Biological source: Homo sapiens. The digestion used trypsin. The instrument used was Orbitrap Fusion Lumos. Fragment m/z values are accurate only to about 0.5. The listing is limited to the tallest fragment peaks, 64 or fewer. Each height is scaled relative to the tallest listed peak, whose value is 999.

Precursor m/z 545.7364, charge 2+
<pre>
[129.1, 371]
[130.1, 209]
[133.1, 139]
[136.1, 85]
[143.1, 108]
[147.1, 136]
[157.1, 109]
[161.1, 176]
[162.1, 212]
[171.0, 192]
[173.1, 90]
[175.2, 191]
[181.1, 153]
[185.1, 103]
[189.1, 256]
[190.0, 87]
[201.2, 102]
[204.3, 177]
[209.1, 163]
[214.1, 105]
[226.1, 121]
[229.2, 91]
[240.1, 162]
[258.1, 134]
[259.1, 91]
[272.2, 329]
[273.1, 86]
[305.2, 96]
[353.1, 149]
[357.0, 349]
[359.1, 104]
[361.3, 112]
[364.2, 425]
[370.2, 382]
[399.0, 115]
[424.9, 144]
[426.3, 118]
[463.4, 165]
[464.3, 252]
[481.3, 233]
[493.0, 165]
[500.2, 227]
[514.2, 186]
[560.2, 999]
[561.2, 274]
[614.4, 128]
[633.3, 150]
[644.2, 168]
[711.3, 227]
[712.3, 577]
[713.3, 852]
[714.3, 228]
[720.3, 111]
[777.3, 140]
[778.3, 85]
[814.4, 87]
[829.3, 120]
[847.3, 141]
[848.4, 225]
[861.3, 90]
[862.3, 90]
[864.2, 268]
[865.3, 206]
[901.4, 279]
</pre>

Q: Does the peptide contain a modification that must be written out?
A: Yes, carbamidomethylation on C5 and carbamidomethylation on C8.

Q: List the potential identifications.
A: EPSGC(cam)PVC(cam)GK (confidence 0.99)

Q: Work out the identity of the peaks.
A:
147.1,y1
204.3,y2
364.2,y3
463.4,y4
560.2,y5
720.3,y6
777.3,y7
864.2,y8
481.3,y9^2
129.1,y1-H2O
209.1,b2-H2O
353.1,b4-H2O
561.2,y5+i
778.3,y7+i